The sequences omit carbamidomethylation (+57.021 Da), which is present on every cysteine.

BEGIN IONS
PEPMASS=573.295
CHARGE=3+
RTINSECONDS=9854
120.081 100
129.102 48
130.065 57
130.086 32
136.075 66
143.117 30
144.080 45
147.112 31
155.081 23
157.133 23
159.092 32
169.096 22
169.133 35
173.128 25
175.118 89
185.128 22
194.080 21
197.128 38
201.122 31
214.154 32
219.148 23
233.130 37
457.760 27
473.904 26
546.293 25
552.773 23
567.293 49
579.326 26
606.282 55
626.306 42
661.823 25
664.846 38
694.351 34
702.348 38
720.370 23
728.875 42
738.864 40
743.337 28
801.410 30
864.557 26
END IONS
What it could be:
  QLGPAFLTFHGAESSR (prob. 99%)
Mods: none
Calculated mass: 1716.8584 Da
Bonds covered: 8 of 15
Stretches of unproven order: Q1-L2, L7-F9, G11-S15
Peak labels:
mz,ion
175.118,y1
606.282,y6
743.337,y7
552.773,y10++
626.306,y11++
661.823,y12++
473.904,y13+++
738.864,y14++
214.154,a2
567.293,precursor-H2O+++
120.081,imm. F

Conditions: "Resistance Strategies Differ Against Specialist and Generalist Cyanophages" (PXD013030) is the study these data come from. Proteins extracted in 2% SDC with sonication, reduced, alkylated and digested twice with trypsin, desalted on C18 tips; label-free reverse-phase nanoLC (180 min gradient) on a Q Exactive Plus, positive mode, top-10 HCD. The sample: organism: Synechococcus; treatment: cyanophage infection. Proteins were proteolysed with trypsin. Ion dissociation was performed by HCD.